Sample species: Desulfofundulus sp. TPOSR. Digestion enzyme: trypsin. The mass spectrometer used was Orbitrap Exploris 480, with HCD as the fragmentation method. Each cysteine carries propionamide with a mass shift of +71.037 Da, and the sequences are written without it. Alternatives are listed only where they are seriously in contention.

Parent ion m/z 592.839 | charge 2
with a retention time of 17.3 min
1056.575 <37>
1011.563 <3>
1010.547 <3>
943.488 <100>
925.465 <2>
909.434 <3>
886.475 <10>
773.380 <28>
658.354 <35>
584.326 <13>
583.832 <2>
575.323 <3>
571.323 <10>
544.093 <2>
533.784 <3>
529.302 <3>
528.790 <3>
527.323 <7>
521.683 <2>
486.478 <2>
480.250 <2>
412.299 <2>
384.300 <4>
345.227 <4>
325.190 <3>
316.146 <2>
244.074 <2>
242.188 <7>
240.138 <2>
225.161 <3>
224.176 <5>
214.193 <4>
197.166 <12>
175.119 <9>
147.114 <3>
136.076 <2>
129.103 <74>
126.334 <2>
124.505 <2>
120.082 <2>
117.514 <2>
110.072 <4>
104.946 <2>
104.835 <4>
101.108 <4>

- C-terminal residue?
  R = arginine.

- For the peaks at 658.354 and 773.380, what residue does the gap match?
  The difference is 115.026, which corresponds to aspartate (D), residue mass 115.027.

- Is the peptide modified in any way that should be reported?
  No, none.

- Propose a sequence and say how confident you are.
  KIGLDSPEAVR
Estimated confidence: 99%

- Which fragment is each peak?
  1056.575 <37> y10
1011.563 <3> ?
1010.547 <3> b10
943.488 <100> y9
925.465 <2> y9-H2O
909.434 <3> ?
886.475 <10> y8
773.380 <28> y7
658.354 <35> y6
584.326 <13> precursor-NH3(2+)
583.832 <2> precursor-H2O(2+)
575.323 <3> ?
571.323 <10> y5
544.093 <2> ?
533.784 <3> ?
529.302 <3> ?
528.790 <3> y10(2+)
527.323 <7> b5
521.683 <2> ?
486.478 <2> ?
480.250 <2> ?
412.299 <2> b4
384.300 <4> a4
345.227 <4> y3
325.190 <3> ?
316.146 <2> ?
244.074 <2> ?
242.188 <7> b2
240.138 <2> ?
225.161 <3> b2-NH3
224.176 <5> b2-H2O
214.193 <4> a2
197.166 <12> ?
175.119 <9> y1
147.114 <3> ?
136.076 <2> ?
129.103 <74> ?
126.334 <2> ?
124.505 <2> ?
120.082 <2> ?
117.514 <2> ?
110.072 <4> ?
104.946 <2> ?
104.835 <4> ?
101.108 <4> a1

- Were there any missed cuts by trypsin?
  n = 1; after K1.